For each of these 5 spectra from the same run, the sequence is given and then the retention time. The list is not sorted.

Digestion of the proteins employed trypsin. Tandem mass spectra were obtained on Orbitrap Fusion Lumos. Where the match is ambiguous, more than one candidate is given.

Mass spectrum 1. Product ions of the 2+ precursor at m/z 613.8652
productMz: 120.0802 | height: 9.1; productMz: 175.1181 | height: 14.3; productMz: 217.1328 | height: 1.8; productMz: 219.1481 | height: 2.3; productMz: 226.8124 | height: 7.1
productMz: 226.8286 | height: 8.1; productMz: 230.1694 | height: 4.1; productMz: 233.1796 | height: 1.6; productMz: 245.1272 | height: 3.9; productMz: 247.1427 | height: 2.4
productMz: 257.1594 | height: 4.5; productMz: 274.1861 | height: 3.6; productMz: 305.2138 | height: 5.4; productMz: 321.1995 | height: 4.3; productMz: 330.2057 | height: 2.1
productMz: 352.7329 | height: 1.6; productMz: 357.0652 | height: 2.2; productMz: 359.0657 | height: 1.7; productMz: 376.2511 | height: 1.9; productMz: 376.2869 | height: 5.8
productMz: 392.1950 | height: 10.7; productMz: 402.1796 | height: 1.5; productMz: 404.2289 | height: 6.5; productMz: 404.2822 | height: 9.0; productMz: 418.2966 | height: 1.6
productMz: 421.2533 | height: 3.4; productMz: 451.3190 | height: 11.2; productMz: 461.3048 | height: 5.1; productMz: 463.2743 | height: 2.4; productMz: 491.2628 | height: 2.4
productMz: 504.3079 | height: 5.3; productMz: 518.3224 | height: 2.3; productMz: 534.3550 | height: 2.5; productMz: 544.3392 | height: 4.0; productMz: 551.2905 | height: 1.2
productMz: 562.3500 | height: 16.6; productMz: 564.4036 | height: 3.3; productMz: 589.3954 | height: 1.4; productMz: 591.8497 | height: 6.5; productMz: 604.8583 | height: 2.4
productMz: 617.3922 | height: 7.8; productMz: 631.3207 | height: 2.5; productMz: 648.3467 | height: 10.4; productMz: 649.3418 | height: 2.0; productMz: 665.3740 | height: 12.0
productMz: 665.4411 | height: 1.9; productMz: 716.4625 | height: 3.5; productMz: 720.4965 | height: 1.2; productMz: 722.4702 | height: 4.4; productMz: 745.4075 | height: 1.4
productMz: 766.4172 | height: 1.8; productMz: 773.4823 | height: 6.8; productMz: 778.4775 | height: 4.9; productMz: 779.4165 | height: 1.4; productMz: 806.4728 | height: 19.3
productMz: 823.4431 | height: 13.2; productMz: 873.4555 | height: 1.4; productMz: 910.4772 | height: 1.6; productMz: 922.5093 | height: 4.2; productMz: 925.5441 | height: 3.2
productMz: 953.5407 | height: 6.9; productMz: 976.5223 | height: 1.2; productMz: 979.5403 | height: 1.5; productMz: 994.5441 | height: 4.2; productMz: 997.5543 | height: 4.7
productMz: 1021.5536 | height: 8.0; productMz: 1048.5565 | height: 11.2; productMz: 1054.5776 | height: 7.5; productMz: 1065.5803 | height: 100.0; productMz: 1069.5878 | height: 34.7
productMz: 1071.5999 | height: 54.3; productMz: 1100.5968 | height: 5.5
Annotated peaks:
175.1181,y1
274.1861,y2
421.2533,y3
665.3740,y5
766.4172,y6
823.4431,y7
404.2822,b1
461.3048,b2
562.3500,b3
806.4728,b5
953.5407,b6
257.1594,y2-NH3
404.2289,y3-NH3
551.2905,y4-NH3
648.3467,y5-NH3
544.3392,b3-H2O
376.2869,a1
534.3550,a3
778.4775,a5
925.5441,a6
604.8583,precursor-H2O 2+
392.1950,internal PFF
491.2628,internal PFFV
120.0802,F immonium
305.2138,intact tag
Top hit: [+304.2071]-VGTPFFVR
Assignment confidence: 0.99
Retention time: 73.4 min

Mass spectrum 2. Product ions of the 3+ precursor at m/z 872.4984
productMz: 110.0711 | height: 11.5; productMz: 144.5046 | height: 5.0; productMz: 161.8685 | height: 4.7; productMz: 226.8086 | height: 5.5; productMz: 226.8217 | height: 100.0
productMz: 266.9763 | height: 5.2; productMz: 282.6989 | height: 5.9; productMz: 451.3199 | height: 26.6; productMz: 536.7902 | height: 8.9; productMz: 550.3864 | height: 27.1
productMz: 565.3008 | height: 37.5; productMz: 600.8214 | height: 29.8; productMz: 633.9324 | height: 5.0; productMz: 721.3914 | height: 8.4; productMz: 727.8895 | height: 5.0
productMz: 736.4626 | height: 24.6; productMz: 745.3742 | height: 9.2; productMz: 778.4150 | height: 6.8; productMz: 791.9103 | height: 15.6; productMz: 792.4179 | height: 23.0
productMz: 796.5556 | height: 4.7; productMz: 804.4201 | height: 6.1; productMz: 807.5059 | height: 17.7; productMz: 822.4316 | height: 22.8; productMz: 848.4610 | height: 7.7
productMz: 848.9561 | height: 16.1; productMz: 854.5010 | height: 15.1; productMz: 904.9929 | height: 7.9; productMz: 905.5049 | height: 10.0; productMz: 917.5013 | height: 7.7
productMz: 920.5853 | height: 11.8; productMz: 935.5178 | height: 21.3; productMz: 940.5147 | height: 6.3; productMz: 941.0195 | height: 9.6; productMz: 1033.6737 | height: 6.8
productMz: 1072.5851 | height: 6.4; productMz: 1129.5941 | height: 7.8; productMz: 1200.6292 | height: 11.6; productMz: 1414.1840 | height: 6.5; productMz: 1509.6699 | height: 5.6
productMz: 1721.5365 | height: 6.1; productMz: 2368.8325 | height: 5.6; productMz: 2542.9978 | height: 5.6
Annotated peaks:
451.3199,y1
550.3864,y2
736.4626,y3
807.5059,y4
920.5853,y5
1033.6737,y6
721.3914,b3
822.4316,b4
935.5178,b5
1072.5851,b6
536.7902,b6 2+
1129.5941,b7
565.3008,b7 2+
1200.6292,b8
600.8214,b8 2+
791.9103,b12 2+
848.4610,b13 2+
904.9929,b14 2+
940.5147,b15 2+
804.4201,b4-H2O
917.5013,b5-H2O
110.0711,H immonium
792.4179,b12 2+ M+1
941.0195,b15 2+ M+1
Top hit: [+304.2071]-TWETIHGAPVGELLAWVK[+304.2071]
Assignment confidence: 0.99
Retention time: 90.5 min

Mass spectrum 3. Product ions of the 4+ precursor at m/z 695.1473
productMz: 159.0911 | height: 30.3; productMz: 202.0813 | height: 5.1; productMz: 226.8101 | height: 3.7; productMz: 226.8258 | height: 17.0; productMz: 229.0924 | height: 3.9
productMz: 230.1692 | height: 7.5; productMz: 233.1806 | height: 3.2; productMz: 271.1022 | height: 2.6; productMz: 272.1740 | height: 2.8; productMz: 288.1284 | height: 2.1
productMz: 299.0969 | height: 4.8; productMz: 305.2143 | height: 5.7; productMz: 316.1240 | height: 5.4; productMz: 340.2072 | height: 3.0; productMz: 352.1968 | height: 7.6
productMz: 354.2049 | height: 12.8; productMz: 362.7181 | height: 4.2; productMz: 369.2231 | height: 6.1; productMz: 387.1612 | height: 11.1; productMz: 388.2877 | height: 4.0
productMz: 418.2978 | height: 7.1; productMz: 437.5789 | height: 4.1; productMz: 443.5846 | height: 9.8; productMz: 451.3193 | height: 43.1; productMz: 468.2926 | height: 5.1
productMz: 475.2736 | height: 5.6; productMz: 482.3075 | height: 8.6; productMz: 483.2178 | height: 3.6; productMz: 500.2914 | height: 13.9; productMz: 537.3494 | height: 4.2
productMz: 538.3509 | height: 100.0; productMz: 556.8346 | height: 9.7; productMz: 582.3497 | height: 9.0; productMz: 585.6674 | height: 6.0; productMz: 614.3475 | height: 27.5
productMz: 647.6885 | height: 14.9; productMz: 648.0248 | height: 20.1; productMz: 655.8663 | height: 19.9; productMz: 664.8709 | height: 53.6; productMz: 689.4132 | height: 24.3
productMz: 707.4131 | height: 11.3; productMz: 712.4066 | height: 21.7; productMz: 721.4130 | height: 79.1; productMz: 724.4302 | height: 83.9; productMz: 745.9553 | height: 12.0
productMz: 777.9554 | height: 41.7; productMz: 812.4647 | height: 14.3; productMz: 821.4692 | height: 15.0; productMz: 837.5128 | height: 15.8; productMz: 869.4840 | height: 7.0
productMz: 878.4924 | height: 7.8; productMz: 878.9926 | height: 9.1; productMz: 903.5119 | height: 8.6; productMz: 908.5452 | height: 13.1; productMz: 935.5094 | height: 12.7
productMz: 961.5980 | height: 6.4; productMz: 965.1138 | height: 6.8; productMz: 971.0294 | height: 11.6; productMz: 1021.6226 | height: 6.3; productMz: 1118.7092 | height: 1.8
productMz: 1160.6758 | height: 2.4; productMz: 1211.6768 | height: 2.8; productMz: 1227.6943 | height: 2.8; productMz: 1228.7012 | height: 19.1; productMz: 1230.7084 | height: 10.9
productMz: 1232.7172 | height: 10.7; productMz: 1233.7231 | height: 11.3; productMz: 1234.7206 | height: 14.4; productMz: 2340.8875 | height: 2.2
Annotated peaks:
451.3193,y1
538.3509,y2
724.4302,y3
362.7181,y3 2+
837.5128,y4
908.5452,y5
500.2914,b3 2+
556.8346,b4 2+
1227.6943,b5
614.3475,b5 2+
664.8709,b6 2+
721.4130,b7 2+
777.9554,b8 2+
821.4692,b9 2+
878.4924,b10 2+
935.5094,b11 2+
971.0294,b12 2+
354.2049,y3-NH3 2+
655.8663,b6-H2O 2+
712.4066,b7-H2O 2+
812.4647,b9-H2O 2+
869.4840,b10-H2O 2+
202.0813,internal SN
229.0924,internal NN
316.1240,internal SNN
387.1612,internal SNNA
159.0911,W immonium
305.2143,intact tag
878.9926,b10 2+ M+1
Top hit: [+304.2071]-M[+15.9949]K[+304.2071]DIDTLISNNALWSK[+304.2071]
Assignment confidence: 0.99
Retention time: 82.5 min

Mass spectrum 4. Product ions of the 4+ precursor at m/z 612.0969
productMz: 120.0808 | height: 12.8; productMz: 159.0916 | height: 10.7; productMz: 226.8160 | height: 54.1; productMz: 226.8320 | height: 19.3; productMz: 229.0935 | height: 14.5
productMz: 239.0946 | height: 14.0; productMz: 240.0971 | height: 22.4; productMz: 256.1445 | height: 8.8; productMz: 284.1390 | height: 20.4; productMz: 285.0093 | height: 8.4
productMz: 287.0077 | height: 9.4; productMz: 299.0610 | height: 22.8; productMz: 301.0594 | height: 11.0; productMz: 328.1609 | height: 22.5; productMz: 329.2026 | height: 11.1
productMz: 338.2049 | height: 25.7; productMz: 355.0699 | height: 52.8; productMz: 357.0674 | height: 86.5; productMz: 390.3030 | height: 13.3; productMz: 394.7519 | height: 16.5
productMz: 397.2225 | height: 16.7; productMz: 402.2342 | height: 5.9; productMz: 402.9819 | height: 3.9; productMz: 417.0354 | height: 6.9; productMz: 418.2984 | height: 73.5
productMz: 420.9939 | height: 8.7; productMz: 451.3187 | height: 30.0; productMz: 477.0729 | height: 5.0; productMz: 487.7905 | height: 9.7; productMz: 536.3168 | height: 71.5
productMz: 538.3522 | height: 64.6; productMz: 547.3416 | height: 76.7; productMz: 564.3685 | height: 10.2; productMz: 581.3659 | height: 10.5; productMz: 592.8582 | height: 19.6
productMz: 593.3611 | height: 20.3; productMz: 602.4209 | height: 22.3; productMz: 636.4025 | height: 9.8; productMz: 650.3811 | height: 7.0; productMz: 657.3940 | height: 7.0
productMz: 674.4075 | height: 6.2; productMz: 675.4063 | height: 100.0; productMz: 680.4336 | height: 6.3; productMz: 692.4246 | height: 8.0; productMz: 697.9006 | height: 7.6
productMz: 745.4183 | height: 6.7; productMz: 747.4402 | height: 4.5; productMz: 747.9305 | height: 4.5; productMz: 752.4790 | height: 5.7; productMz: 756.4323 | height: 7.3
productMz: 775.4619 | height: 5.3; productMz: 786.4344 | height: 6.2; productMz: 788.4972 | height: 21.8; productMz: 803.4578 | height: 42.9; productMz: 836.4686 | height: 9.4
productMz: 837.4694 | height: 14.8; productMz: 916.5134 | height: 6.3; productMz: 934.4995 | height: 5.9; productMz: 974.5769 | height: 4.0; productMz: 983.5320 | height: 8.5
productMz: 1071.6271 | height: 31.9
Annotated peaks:
451.3187,y1
538.3522,y2
338.2049,y3 2+
788.4972,y4
394.7519,y4 2+
974.5769,y5
487.7905,y5 2+
1071.6271,y6
536.3168,y6 2+
592.8582,y7 2+
756.4323,y10 2+
418.2984,b1
547.3416,b2
675.4063,b3
803.4578,b4
934.4995,b5
329.2026,y3-H2O 2+
657.3940,b3-H2O
786.4344,b4-NH3
390.3030,a1
775.4619,a4
229.0935,internal NN
256.1445,internal PW-CO
284.1390,internal PW
328.1609,internal NNV
397.2225,internal LPW
159.0916,W immonium
593.3611,y7 2+ M+1
Top hit: [+304.2071]-LEQQMNNVLPWLHSK[+304.2071]
Assignment confidence: 0.99
Retention time: 85.0 min

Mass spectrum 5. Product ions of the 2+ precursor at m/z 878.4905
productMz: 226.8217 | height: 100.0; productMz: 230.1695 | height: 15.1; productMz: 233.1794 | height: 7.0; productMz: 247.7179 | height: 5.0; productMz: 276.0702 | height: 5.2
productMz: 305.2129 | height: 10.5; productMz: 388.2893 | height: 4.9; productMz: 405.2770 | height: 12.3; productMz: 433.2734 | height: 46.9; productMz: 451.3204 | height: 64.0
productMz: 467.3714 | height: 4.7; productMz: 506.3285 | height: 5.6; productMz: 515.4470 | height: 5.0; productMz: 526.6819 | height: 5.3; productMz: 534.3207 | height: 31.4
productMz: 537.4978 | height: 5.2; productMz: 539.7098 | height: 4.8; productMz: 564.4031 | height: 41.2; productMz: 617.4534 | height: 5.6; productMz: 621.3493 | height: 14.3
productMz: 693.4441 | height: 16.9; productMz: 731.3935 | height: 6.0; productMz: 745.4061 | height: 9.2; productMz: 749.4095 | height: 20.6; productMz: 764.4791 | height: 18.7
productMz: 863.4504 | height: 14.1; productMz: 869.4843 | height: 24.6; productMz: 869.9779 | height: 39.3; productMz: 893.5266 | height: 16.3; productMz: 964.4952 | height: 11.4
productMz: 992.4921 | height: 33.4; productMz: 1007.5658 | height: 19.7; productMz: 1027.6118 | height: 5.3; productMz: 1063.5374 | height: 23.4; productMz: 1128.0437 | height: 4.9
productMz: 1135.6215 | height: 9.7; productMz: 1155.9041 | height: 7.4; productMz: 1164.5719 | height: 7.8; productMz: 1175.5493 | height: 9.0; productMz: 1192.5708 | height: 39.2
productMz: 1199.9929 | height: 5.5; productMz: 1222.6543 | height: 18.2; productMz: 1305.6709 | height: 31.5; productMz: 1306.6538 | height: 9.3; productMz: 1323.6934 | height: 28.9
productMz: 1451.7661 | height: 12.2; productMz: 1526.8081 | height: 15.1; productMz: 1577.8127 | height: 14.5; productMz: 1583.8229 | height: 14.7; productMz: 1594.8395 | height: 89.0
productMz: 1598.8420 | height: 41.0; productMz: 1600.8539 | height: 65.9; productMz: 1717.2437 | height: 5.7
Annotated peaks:
451.3204,y1
564.4031,y2
693.4441,y3
764.4791,y4
893.5266,y5
1007.5658,y6
1135.6215,y7
1222.6543,y8
1323.6934,y9
433.2734,b1
534.3207,b2
621.3493,b3
749.4095,b4
863.4504,b5
992.4921,b6
1063.5374,b7
1192.5708,b8
1305.6709,b9
731.3935,b4-H2O
1175.5493,b8-NH3
405.2770,a1
506.3285,a2
964.4952,a6
1164.5719,a8
869.4843,precursor-H2O 2+
869.9779,precursor-NH3 2+
305.2129,intact tag
Top hit: [+304.2071]-QTSQNEAELK[+304.2071]
Assignment confidence: 0.99
Retention time: 42.7 min